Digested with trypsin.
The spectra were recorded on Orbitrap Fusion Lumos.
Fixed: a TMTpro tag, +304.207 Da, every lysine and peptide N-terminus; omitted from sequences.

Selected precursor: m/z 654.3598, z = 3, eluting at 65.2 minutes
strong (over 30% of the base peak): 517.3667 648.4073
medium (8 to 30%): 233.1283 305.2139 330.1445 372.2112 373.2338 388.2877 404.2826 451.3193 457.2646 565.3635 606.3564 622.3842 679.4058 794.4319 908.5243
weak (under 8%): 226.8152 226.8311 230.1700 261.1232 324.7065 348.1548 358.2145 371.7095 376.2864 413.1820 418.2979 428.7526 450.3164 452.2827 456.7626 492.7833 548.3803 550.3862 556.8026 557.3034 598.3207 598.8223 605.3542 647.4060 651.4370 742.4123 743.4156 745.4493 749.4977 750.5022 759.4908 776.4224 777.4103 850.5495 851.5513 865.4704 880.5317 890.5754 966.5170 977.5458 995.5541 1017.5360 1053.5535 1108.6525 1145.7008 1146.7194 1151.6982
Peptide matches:
1) VIMPYSTADGGNK: 99%
Molecular formula: C74[13C]14H143N17[15N]4O26S; Monoisotopic mass: 1960.0585 Da; Matched intensity: 66%; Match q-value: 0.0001; Order not shown by the fragments: P4-Y5
Annotated peaks: 233.13 (int(PY-CO)), 261.12 (int(PY)), 305.21 (tag ion), 330.14 (int(PYS-H2O)), 348.15 (int(PYS)), 376.29 (a1+), 404.28 (b1+), 451.32 (y1+), 517.37 (b2+), 565.36 (y2+), 605.35 (y3-NH3+), 622.38 (y3+), 648.41 (b3+), 679.41 (y4+), 776.42 (y5-H2O+), 777.41 (y5-NH3+), 794.43 (y5+), 865.47 (y6+), 880.53 (a5+), 908.52 (b5+), 966.52 (y7+), 977.55 (b6-H2O+), 995.55 (b6+), 1053.55 (y8+)